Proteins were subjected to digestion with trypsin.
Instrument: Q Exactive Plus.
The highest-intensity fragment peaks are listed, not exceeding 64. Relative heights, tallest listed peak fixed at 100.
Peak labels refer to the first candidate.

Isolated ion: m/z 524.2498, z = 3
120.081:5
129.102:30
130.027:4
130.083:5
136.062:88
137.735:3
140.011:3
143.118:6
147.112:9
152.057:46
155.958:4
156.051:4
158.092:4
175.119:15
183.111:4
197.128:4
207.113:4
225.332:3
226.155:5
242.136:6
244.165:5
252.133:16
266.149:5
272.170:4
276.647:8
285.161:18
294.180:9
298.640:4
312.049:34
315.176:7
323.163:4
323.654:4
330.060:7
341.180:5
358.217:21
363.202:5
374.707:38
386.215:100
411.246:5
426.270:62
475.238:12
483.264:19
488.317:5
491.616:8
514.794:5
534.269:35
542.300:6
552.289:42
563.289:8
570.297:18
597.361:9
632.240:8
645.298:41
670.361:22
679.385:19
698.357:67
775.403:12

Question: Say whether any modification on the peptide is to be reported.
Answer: Yes, record phosphorylation on S12.

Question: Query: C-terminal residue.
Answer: K, that is, lysine.

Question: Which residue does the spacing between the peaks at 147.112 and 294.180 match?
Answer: The spacing comes out at 147.068. That corresponds to phenylalanine (F), residue mass 147.068.

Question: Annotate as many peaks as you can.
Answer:
- 120.081: F immonium
- 129.102: y1-H2O
- 147.112: y1
- 158.092: b3²⁺
- 242.136: b5²⁺
- 276.647: b6-H2O²⁺
- 294.180: y2
- 315.176: b3
- 358.217: a4
- 363.202: y3-H3PO4
- 386.215: b4
- 483.264: b5
- 534.269: y5-H3PO4
- 542.300: a6
- 552.289: b6-H2O
- 570.297: b6
- 632.240: y5
- 670.361: a7
- 698.357: b7
- 775.403: y7-H3PO4

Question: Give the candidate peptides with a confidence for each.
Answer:
- RSAAPSQLQGNS[+79.9663]FK 99%